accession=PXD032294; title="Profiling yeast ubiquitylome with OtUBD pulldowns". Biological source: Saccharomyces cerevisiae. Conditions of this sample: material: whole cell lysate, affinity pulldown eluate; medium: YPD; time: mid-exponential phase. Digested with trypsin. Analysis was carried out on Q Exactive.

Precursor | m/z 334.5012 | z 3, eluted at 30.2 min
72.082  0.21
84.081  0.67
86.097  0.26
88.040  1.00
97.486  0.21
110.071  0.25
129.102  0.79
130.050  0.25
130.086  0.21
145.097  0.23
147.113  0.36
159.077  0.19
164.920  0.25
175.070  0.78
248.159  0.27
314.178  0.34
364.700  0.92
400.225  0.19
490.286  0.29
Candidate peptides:
#1 DSATHELTK (confidence 99%)
Elemental formula: C41H68N12O17; Monoisotopic mass: 1000.4825 Da; Backbone bonds with an ion: 6 of 8; Species: Saccharomyces cerevisiae; Precursor neutral mass: 1000.482 Da
Matched peaks: y1 147.113, y2 248.159, y4 490.286, y5++ 314.178, y6++ 364.700, y7++ 400.225, y1-H2O 129.102, y1-NH3 130.086, a1 88.040, a2 175.070, internal-SA 159.077, imm(K-NH3) 84.081, imm(L/I) 86.097, imm(H) 110.071